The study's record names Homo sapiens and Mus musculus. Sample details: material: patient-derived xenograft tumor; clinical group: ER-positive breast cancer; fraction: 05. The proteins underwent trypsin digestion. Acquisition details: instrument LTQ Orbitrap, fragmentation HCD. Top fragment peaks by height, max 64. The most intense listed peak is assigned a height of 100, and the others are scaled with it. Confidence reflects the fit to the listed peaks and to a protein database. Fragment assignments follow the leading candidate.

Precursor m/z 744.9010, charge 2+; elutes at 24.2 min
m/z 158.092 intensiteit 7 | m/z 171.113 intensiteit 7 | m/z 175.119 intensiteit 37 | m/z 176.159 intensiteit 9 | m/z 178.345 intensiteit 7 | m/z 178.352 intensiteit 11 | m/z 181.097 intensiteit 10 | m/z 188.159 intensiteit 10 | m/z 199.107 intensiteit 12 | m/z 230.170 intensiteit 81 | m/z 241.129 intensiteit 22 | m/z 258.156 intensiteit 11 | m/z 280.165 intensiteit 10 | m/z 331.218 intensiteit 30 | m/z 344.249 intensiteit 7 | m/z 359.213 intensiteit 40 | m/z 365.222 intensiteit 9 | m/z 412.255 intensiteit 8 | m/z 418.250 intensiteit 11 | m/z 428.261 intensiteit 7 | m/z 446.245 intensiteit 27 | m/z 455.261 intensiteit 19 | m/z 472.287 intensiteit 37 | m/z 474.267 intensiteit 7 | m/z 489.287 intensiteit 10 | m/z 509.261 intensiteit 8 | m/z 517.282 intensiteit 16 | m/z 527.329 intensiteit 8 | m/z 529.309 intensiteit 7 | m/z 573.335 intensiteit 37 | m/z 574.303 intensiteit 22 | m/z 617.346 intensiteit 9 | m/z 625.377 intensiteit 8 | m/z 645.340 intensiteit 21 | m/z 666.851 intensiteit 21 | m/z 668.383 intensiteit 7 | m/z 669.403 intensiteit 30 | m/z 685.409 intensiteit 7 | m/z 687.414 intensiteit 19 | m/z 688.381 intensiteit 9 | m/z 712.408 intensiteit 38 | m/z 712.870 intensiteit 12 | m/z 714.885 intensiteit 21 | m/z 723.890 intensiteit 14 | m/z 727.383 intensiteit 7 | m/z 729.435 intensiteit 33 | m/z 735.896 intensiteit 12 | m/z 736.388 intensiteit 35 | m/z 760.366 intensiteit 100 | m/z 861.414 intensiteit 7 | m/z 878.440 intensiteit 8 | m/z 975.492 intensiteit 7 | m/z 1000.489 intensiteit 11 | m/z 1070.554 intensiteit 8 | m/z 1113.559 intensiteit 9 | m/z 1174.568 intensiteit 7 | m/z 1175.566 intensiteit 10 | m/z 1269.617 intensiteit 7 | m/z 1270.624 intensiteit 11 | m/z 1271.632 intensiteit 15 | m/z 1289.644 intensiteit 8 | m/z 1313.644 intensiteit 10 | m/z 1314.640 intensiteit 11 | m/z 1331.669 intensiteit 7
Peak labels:
175.119 y_1 +R
472.287 y_4 +PTV
729.435 y_6 +TR
365.222 y_6++
359.213 b_1 +[TMT6plex]-E
446.245 b_2 +S
517.282 b_3 +A
574.303 b_4 +G
645.340 b_5 +A
760.366 b_6 +D
861.414 b_7 +T
509.261 b_8++ +R
158.092 y_1-NH3
455.261 y_4-NH3
712.408 y_6-NH3
1113.559 y_11-NH3
1000.489 b_8-NH3
331.218 a_1
418.250 a_2
489.287 a_3
617.346 a_5
735.896 precursor-H2O++
736.388 precursor-NH3++
171.113 int PT-CO
181.097 int PT-H2O
199.107 int PT
258.156 int TR
230.170 whole tag
Best hit: [TMT6plex]-ESAGADTRPTVR
Probability: 0.99
Modified residues: a TMT 6/10/11-plex tag on the N-terminus
Calculated monoisotopic mass: 1487.7895 Da
Precursor mass error: -1.4 ppm
Intensity explained: 62%
Backbone bonds with an ion: 9 of 11
Organism: Homo sapiens
Measured neutral mass: 1487.787 Da